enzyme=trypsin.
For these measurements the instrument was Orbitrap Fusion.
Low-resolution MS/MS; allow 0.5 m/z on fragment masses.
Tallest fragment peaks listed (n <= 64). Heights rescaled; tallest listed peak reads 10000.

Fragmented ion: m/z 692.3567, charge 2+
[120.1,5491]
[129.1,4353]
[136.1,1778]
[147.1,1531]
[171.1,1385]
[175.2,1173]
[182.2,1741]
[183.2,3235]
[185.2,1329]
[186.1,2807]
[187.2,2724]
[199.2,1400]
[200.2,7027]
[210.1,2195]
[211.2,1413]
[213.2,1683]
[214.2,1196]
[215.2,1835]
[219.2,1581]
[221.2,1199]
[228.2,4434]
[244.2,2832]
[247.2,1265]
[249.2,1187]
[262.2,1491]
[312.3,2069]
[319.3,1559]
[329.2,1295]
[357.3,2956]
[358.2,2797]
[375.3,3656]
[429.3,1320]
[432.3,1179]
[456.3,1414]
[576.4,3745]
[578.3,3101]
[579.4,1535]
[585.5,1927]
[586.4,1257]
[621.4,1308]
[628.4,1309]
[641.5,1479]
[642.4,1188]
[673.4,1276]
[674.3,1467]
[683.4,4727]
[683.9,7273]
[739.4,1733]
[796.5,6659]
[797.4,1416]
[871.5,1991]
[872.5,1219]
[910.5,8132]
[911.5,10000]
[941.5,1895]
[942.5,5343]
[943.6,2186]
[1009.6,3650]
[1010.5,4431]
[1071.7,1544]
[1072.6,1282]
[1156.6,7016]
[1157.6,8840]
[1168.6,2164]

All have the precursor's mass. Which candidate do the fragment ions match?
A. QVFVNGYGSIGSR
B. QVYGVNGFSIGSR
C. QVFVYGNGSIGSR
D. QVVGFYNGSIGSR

Pick A, QVFVNGYGSIGSR. b and y ions matched in the spectrum: 14 for A, 8 for B, 12 for C and 9 for D.

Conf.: 0.99
Annotation:
  175.2 y1
  262.2 y2
  319.3 y3
  432.3 y4
  576.4 y6
  739.4 y7
  796.5 y8
  910.5 y9
  1009.6 y10
  1156.6 y11
  228.2 b2
  375.3 b3
  244.2 y2-18
  210.1 b2-18
  357.3 b3-18
  456.3 b4-18
  200.2 a2
  628.4 b6-17 or y12^2
  683.4 precursor-18^2
  120.1 immonium F
  136.1 immonium Y
  797.4 y8 M+1